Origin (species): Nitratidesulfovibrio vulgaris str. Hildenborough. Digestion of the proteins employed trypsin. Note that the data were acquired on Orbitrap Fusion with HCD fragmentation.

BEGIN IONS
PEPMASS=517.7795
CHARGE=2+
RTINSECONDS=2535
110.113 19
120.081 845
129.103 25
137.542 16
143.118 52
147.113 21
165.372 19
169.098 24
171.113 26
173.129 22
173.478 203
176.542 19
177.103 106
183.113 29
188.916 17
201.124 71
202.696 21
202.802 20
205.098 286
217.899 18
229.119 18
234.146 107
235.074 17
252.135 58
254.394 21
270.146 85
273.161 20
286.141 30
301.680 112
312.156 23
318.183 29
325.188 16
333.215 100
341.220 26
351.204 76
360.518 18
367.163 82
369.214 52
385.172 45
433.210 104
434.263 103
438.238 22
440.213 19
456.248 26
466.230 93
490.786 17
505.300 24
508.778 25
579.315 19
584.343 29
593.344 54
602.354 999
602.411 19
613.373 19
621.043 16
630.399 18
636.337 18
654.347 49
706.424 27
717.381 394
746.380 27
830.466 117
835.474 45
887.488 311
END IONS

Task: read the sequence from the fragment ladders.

Neutral precursor mass: 1033.544 Da, from m/z 517.7795 at charge 2+.

y series, read from the C-terminus, beginning at water plus a proton (19.018):
y1 147.113: +128.095 = K
y2 234.146: +87.033 = S
y3 333.215: +99.069 = V
y4 434.263: +101.048 = T
y5 505.300: +71.037 = A
y6 602.354: +97.054 = P
y7 717.381: +115.027 = D
y8 830.466: +113.085 = L/I
y9 887.488: +57.022 = G
The last y ion falls 147.06 short of MH+, which corresponds to F

From a start of one proton (1.007), the b ions read from the N-terminal end:
b2 205.098: +204.091 = a gap consistent with F + G
b3 318.183: +113.085 = L/I
b4 433.210: +115.027 = D

Match = FGIDPATVSK, mass (calc.) = 1033.544 Da. The mass differences alone cannot distinguish L from I.

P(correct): 0.99
Fragment assignments: y6+ at 602.354, imm. F at 120.081, y7+ at 717.381, y9+ at 887.488, b2+ at 205.098, y8+ at 830.466, y6++ at 301.680, y2+ at 234.146, a2+ at 177.103, b4+ at 433.210, y4+ at 434.263, y3+ at 333.215, int PAT at 270.146, int TV at 201.124, int PAT-H2O at 252.135, int GI-CO at 143.118, int PATV at 369.214, int DPAT at 385.172, int GID at 286.141, y6-H2O+ at 584.343, int TV-H2O at 183.113, b3+ at 318.183, int GI at 171.113, int PATVS at 456.248, p-H2O++ at 508.778, y1-H2O+ at 129.103, int PA at 169.098, y5+ at 505.300, int TV-CO at 173.129, y1+ at 147.113, int ID at 229.119